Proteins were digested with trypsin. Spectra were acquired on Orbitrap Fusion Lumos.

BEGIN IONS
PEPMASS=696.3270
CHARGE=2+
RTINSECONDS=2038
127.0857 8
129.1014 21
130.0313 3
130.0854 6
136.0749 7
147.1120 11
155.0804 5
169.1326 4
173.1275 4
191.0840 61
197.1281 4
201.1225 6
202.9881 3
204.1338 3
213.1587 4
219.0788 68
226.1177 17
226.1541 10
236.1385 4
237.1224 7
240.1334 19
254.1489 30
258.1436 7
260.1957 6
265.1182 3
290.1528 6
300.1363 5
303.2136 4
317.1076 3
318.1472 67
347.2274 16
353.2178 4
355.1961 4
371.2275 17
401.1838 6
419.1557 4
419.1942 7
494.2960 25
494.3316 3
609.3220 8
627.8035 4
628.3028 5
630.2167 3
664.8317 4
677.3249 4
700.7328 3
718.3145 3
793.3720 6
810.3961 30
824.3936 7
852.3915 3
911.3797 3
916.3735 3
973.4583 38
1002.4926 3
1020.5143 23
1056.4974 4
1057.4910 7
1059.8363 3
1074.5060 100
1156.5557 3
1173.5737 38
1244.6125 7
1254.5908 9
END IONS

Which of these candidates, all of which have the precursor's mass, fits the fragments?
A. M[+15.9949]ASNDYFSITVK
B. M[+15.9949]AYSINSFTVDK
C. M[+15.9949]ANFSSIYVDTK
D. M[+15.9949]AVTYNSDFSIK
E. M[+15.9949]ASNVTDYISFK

Choice D, M[+15.9949]AVTYNSDFSIK. Number of matched b and y ions: 5 for A, 6 for B, 4 for C, 13 for D and 5 for E.

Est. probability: 99%
Matched peaks: y1 +K = 147.11; y2 +I = 260.20; y3 +S = 347.23; y4 +F = 494.30; y5 +D = 609.32; y7 +NS = 810.40; y8 +Y = 973.46; y9 +T = 1074.51; y10 +V = 1173.57; y11 +A = 1244.61; b2 +M[+15.9949]A = 219.08; b3 +V = 318.15; b4 +T = 419.19; y1-18 = 129.10; y1-17 = 130.09; y7-17 = 793.37; y9-18 = 1056.50; y10-17 = 1156.56; b2-64 = 155.08; b3-64 = 254.15; b3-18 = 300.14; b4-64 = 355.20; b4-18 = 401.18; a2 = 191.08; a3 = 290.15; internal VT-28 = 173.13; internal VT = 201.12; internal TY-28 = 237.12; internal TY = 265.12; internal NSD = 317.11; imm Y = 136.07
Likely co-fragmented peptide: EKIPVFMNEVGK, 2+, precursor 695.87. Ions: y2 = 204.13; b2 = 258.14; b3 = 371.23; y6 = 677.32; y7 = 824.39; y9 = 1020.51